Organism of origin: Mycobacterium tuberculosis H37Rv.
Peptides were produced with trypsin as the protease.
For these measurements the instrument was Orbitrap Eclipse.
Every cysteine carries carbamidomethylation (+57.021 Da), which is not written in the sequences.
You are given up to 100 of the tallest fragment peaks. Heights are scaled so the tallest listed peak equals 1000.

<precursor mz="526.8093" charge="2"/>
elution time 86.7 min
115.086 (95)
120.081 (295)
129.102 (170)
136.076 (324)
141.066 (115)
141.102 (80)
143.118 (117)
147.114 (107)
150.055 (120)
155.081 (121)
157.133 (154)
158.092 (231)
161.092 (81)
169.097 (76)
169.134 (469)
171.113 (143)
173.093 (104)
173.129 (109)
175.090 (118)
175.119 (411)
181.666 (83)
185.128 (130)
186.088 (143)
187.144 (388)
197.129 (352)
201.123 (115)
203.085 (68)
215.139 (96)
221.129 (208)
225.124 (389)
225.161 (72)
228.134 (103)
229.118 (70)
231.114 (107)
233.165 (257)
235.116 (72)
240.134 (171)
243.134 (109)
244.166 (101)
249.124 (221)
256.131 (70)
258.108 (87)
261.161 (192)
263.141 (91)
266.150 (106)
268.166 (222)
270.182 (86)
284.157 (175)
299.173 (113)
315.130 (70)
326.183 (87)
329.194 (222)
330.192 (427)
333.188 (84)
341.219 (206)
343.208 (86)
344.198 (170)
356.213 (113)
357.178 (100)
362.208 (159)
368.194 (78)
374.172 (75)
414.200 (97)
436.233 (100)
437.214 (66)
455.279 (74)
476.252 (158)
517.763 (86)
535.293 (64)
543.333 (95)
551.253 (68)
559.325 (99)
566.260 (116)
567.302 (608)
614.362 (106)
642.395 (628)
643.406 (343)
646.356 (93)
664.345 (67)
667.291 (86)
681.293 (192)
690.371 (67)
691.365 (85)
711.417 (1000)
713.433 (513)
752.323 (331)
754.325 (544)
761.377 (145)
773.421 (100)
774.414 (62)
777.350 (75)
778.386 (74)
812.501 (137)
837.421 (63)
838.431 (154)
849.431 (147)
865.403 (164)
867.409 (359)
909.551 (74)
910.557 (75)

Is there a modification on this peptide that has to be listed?
Yes, namely acetylation on the N-terminus.

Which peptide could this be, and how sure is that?
  (ac)-SLVPASLPAR, probability 0.99

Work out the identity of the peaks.
- 711.42: y7
- 175.12: y1
- 225.12: b2-H2O
- 158.09: y1-NH3
- 299.17: y6-NH3^2
- 356.21: y7^2
- 243.13: b2
- 614.36: y6
- 215.14: a2
- 543.33: y5
- 326.18: y3-NH3
- 343.21: y3
Looks chimeric with: AAPVAPVLSAR (2+, m/z 526.32): b3 240.13, y3 333.19, y6 642.40, y7 713.43, y8 812.50, y9 909.55